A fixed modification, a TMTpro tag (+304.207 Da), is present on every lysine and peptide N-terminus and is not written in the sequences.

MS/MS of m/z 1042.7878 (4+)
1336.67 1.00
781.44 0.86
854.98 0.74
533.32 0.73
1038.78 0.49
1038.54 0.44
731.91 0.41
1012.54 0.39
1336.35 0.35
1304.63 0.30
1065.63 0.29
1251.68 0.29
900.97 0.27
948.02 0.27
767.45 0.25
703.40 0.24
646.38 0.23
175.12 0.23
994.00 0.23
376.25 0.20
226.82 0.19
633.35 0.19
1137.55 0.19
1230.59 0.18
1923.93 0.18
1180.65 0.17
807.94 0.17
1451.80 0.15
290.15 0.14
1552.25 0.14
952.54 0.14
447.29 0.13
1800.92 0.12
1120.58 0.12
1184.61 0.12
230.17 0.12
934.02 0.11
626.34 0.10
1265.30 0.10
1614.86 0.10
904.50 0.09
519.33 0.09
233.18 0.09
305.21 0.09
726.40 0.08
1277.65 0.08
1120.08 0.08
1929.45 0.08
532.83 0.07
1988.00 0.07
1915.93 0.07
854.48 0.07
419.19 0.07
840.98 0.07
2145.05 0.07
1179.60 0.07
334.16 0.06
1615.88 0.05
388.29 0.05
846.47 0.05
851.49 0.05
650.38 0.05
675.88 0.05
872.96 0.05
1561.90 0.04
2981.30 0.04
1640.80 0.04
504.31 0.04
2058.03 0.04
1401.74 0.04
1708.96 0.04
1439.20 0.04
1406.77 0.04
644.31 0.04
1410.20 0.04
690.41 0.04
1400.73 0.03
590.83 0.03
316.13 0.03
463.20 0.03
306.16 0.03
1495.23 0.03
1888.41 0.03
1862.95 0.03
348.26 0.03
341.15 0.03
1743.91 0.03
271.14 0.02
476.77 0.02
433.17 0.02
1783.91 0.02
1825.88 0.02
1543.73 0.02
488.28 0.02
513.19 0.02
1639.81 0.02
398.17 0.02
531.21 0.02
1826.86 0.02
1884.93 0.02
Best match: AAGEKPENGVFWESAGEGEYTVADITKEDR
Reliability: 99%
Theoretical neutral mass: 4167.1218 Da
Precursor mass error: +0.1 ppm
Matched intensity: 63%
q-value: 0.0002
Precursor neutral mass: 4167.122 Da
Annotated peaks: 781.44 = b10^2, 854.98 = b11^2, 1038.78 = prec-NH3^4 M+1, 1038.54 = prec-NH3^4, 731.91 = b9^2, 1012.54 = b13^2, 1251.68 = y8, 900.97 = y13^2, 948.02 = b12^2, 703.40 = b8^2, 646.38 = b7^2, 175.12 = y1, 994.00 = y15^2, 376.25 = b1, 633.35 = b4, 1137.55 = y18^2, 1230.59 = y19^2, 1180.65 = y7, 807.94 = y11^2, 1451.80 = y10, 290.15 = y2, 1552.25 = b24^2, 952.54 = y5, 447.29 = b2, 1800.92 = y13, 1120.58 = b16^2 M+1, 1184.61 = b17^2, 626.34 = y8^2, 1614.86 = y11, 305.21 = whole tag, 726.40 = y10^2, 1277.65 = b19^2, 1120.08 = b16^2, 419.19 = y3, 2145.05 = y17, 334.16 = int. FW, 846.47 = b11-NH3^2, 851.49 = y4, 675.88 = y9^2, 504.31 = b3, 2058.03 = y16, 1708.96 = b11, 1439.20 = y23^2, 644.31 = int. PENGVF, 690.41 = int. AGEK, 590.83 = y7^2, 316.13 = int. WE, 463.20 = int. FWE, 306.16 = int. FW-CO, 1888.41 = y29-NH3^2, 348.26 = a1, 341.15 = int. PEN, 1743.91 = y12, 271.14 = int. NGV, 476.77 = y5^2, 1783.91 = y13-NH3, 1543.73 = b24-NH3^2, 398.17 = int. PENG

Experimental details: Enzymatic digestion was performed using trypsin. Instrument: Orbitrap Fusion Lumos.